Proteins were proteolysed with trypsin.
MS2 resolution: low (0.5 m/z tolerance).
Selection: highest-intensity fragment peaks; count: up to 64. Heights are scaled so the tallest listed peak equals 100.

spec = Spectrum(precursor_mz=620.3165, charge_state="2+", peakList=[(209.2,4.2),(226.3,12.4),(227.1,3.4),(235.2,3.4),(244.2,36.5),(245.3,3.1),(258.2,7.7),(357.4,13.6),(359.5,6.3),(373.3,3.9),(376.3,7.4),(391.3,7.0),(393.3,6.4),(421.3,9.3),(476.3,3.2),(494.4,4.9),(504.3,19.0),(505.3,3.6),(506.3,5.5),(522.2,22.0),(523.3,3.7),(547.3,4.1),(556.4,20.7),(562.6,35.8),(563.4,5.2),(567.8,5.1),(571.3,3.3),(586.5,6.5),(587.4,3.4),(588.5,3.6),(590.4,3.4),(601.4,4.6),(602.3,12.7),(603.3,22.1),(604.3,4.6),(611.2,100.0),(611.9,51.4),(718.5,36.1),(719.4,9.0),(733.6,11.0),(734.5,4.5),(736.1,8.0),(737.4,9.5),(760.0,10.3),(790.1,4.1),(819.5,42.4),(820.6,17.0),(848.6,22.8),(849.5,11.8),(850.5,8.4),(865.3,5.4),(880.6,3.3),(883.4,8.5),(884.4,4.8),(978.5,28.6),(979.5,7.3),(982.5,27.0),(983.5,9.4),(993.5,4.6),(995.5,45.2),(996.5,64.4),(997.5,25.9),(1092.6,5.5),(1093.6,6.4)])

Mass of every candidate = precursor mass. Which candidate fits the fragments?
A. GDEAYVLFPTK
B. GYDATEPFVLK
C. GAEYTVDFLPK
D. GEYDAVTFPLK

C.

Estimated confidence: high
Peak annotations: 226.3 y2-H2O | 244.2 y2 | 258.2 b3 | 357.4 y3 | 393.3 a4 | 421.3 b4 | 504.3 y4 | 505.3 y4+i | 522.2 b5 | 523.3 b5+i | 556.4 y9(2+) | 601.4 y5-H2O | 602.3 y5-NH3 | 603.3 b6-H2O | 604.3 b6-H2O+i | 611.2 precursor-H2O(2+) | 718.5 y6 | 719.4 y6+i | 819.5 y7 | 820.6 y7+i | 865.3 b8-H2O | 883.4 b8 | 884.4 b8+i | 978.5 b9-H2O | 979.5 b9-H2O+i | 982.5 y8 | 983.5 y8+i | 996.5 b9 | 997.5 b9+i